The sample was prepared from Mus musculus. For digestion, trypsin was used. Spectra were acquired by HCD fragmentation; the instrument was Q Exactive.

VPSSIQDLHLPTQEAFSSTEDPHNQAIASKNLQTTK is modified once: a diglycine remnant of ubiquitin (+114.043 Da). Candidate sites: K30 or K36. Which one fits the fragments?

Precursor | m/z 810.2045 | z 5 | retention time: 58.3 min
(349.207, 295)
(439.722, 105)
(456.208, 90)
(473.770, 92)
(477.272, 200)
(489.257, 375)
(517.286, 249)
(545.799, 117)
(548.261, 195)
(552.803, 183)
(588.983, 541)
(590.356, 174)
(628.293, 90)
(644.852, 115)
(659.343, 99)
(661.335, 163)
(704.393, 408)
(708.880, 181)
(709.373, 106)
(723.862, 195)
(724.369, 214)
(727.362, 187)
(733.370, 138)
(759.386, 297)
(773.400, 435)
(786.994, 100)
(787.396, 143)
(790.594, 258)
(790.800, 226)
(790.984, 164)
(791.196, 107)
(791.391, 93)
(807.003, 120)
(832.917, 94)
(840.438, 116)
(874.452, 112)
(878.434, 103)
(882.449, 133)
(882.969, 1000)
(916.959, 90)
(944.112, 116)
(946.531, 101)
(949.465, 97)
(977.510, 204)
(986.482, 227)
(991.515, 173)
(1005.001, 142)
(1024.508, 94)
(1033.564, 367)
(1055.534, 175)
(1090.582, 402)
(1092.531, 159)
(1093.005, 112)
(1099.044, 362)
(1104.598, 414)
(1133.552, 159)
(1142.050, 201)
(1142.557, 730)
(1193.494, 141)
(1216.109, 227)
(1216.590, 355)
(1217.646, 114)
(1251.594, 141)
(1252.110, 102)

The position is K30, as in VPSSIQDLHLPTQEAFSSTEDPHNQAIASK[+114.0429]NLQTTK. The ions y_3 at 349.207, y_4 at 477.272 and y_5 at 590.356 fit K30 and not K36.

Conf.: high
Ion assignments:
| m/z | ion |
|---|---|
| 349.207 | y_3 |
| 456.208 | int. PTQE |
| 473.770 | y_7^2+ |
| 477.272 | y_4 |
| 489.257 | b_9^2+ |
| 517.286 | y_8^2+ |
| 545.799 | b_10^2+ |
| 548.261 | int. PHNQA |
| 552.803 | y_9^2+ |
| 588.983 | y_15^3+ |
| 590.356 | y_5 |
| 628.293 | int. PSSIQD |
| 644.852 | b_12^2+ |
| 704.393 | y_6 |
| 708.880 | b_13^2+ |
| 727.362 | b_7 |
| 773.400 | b_14^2+ |
| 840.438 | b_8 |
| 874.452 | y_15-17^2+ |
| 882.449 | b_16^2+ |
| 882.969 | y_15^2+ |
| 916.959 | b_17-18^2+ |
| 944.112 | b_26^3+ |
| 946.531 | y_7 |
| 977.510 | b_9 |
| 986.482 | y_26^3+ |
| 1005.001 | y_17^2+ |
| 1033.564 | y_8 |
| 1055.534 | y_18^2+ |
| 1090.582 | b_10 |
| 1099.044 | y_19^2+ |
| 1104.598 | y_9 |
| 1133.552 | y_20-18^2+ |
| 1142.050 | b_21^2+ |
| 1142.557 | y_20^2+ |
| 1216.109 | y_21^2+ |
| 1251.594 | y_22^2+ |